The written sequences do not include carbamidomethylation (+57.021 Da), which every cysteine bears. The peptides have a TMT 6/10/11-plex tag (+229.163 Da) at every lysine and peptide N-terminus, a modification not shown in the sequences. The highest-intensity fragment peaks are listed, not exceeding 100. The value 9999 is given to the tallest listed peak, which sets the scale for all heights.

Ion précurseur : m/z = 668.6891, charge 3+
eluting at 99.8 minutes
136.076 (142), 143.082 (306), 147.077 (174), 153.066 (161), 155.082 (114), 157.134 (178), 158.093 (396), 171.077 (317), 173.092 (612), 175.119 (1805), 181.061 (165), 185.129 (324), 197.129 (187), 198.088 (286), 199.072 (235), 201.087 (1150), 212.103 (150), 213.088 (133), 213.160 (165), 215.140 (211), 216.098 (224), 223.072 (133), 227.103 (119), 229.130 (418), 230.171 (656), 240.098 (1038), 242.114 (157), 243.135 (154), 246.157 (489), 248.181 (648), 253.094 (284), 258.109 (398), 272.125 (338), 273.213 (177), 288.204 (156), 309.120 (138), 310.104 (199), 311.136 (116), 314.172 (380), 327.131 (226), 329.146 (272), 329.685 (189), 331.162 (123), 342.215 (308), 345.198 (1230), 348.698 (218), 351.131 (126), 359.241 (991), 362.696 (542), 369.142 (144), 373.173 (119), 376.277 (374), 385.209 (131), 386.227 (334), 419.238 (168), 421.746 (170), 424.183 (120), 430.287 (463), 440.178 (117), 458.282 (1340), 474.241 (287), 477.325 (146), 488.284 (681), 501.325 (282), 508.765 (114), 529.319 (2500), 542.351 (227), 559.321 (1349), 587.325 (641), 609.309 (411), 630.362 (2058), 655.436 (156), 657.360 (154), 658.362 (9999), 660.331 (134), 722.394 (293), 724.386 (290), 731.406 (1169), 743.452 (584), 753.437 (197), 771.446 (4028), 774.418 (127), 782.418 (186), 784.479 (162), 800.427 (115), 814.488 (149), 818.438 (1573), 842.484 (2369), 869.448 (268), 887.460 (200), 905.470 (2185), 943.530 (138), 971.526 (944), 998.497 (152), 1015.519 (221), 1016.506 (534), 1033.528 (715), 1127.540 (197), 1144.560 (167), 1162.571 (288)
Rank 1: DLAELAEQSSTAAELAR (99%)
Formula: C81[13C]4H143N22[15N]O32 | Theoretical neutral mass: 2003.0374 Da | Bonds covered: 16 of 16 | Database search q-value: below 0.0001 | Protein match: MAGUK p55 subfamily member 2 (Mpp2, Q9WV34) | Residues: 77-93 | Taxon: Mus musculus
Assigned peaks:
  143.08 internal AA
  155.08 internal TA-H2O
  157.13 internal LA-CO
  158.09 y1-NH3
  173.09 internal TA
  175.12 y1
  185.13 internal LA
  198.09 internal QS-H2O
  201.09 internal AE
  215.14 internal EL-CO
  216.10 internal QS
  229.13 y2-NH3
  230.17 cleaved tag
  240.10 internal EQ-H2O
  243.14 internal EL
  246.16 y2
  258.11 internal EQ
  272.13 internal AAE
  311.14 internal AEQ-H2O
  314.17 internal LAE
  329.15 internal AEQ
  331.16 internal STAA
  342.22 y3-NH3
  345.20 b1
  359.24 y3
  373.17 internal TAAE
  385.21 internal AELA
  430.29 a2
  458.28 b2
  488.28 y4
  501.33 a3
  529.32 b3
  559.32 y5
  630.36 y6
  658.36 b4
  731.41 y7
  743.45 a5
  753.44 b5-H2O
  771.45 b5
  800.43 y8-H2O
  814.49 a6
  818.44 y8
  842.48 b6
  887.46 y9-H2O
  905.47 y9
  943.53 a7
  971.53 b7
  1015.52 y10-H2O
  1016.51 y10-NH3
  1033.53 y10
  1144.56 y11-H2O
  1162.57 y11

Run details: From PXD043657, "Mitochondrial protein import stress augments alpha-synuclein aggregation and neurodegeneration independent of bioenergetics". Taxon: Mus musculus. Experimental condition: material: spinal cord, Triton X-100 insoluble fraction; extract: 0.5% Triton X-100 insoluble fraction. The peptides come from proteins digested with trypsin. Instrument used: Orbitrap Fusion Lumos.